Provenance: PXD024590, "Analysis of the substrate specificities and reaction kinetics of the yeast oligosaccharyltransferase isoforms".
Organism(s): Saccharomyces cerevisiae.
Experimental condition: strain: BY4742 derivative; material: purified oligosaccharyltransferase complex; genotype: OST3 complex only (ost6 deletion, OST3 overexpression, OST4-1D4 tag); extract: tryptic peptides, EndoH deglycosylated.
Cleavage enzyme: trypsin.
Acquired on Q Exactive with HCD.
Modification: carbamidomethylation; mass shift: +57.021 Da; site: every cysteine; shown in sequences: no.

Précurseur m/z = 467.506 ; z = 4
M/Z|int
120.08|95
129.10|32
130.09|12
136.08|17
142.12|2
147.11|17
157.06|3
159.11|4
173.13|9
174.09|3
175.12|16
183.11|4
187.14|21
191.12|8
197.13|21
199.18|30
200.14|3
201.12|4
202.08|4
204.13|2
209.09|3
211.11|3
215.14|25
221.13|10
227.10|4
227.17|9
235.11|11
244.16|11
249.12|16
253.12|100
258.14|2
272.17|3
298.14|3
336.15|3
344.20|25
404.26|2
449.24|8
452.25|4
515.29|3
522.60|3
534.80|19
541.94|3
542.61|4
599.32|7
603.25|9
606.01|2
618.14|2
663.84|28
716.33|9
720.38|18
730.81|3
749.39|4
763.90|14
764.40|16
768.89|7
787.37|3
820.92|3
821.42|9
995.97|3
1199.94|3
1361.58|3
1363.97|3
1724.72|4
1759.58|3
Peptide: LINSLEEHLREETKR
Est. probability: 99%
Other contenders: nothing close
PTMs: none; Elemental formula: C79H135N25O27; Calculated mass: 1865.9959 Da; Intensity explained: 23%; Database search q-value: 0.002; From protein: Clathrin coat assembly protein AP180B (YAP1802, P53309); Location: 255-269; Order not fixed by the main ion series: H8-E12, T13-K14
Explained peaks: 175.12 is y1, 199.18 is a2, 227.17 is b2, 404.26 is y3, 515.29 is y4-H2O, 534.80 is y8++, 599.32 is y9++, 663.84 is y10++, 720.38 is y11++, 763.90 is y12++, 764.40 is y12++ M+1, 820.92 is y13++